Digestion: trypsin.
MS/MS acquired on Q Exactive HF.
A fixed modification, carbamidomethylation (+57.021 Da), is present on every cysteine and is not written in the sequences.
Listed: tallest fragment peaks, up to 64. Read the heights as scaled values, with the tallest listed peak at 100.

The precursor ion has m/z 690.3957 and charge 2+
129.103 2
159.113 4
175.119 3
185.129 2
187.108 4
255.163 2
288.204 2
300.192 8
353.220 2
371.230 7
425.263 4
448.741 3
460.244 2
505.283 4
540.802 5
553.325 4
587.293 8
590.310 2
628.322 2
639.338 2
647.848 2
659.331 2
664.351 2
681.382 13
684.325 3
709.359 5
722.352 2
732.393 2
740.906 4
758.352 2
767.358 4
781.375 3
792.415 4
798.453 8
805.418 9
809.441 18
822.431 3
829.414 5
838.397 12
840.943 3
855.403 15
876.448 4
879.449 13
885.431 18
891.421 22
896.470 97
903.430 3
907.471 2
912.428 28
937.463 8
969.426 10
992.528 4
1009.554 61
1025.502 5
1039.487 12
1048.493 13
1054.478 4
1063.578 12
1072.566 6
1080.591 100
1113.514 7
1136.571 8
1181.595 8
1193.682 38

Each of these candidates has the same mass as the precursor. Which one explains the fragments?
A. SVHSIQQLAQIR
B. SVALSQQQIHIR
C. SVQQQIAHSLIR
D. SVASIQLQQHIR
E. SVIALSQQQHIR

The answer is E. b and y ions matched to peaks: 4 for A, 8 for B, 4 for C, 7 for D and 16 for E.

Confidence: secure
Labelled peaks: 175.12: y1; 288.20: y2; 425.26: y3; 553.33: y4; 681.38: y5; 809.44: y6; 896.47: y7; 448.74: y7++; 1009.55: y8; 505.28: y8++; 1080.59: y9; 540.80: y9++; 1193.68: y10; 187.11: b2; 300.19: b3; 371.23: b4; 664.35: y5-NH3; 792.42: y6-NH3; 879.45: y7-NH3; 992.53: y8-NH3; 1063.58: y9-NH3; 353.22: b4-H2O; 159.11: a2; 185.13: int. IA